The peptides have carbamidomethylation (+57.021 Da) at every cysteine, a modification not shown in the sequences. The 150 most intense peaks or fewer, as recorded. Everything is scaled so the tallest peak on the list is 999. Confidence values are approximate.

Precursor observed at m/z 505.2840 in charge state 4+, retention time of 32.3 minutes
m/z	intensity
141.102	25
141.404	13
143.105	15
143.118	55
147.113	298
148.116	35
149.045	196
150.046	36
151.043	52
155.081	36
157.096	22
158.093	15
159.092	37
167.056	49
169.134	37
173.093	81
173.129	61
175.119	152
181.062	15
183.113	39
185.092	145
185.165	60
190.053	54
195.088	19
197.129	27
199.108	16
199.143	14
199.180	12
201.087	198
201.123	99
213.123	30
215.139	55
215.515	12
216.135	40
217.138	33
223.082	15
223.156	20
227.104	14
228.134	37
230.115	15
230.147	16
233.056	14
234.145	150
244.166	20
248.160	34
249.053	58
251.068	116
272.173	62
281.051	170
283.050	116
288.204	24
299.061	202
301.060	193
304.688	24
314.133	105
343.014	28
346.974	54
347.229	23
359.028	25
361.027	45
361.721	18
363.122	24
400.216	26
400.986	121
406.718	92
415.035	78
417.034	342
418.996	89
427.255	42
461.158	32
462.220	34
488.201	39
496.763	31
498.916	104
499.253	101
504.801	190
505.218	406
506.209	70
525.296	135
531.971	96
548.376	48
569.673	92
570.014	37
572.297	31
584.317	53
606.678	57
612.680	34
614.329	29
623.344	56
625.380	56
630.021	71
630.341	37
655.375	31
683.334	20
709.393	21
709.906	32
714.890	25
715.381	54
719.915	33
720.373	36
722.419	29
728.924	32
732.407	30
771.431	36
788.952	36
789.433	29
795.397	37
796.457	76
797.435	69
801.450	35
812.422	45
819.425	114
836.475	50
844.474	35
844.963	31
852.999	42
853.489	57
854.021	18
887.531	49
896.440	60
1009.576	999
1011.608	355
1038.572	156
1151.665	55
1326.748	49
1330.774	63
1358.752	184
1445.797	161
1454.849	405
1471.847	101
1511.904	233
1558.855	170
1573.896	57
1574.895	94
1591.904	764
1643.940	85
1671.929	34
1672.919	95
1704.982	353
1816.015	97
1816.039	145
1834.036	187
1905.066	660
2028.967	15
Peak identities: 147.113 y1 +K, 234.145 y2 +S, 347.229 y3 +L, 1454.849 y13, 1591.904 y14 +H, 796.457 y14^2+, 1704.982 y15 +I, 852.999 y15^2+, 1834.036 y16 +E, 1905.066 y17 +A, 185.092 b2 +(ac)-AA, 314.133 b3 +E, 216.135 y2-H2O, 1573.896 y14-H2O, 1574.895 y14-NH3, 844.474 y15-NH3^2+, 1816.015 y16-H2O, 157.096 a2, 148.116 y1 13C
Peptide: (ac)-AAEIHSRPQSSRPVLLSK
Conf.: probable, 90%
Chemical formula: C87H148N28O27; Matched intensity: 28%; Bond coverage: 8 of 17; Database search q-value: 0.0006; From protein: WD repeat and FYVE domain-containing protein 1 (WDFY1, Q8IWB7); Location: 2-19; Species: Homo sapiens; Neutral mass: 2017.107 Da

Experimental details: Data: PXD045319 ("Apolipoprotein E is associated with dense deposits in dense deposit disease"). Species sampled: Homo sapiens. Conditions of this sample: material: laser-microdissected glomeruli (FFPE kidney biopsy); clinical group: C3 glomerulonephritis. The peptides come from proteins digested with trypsin.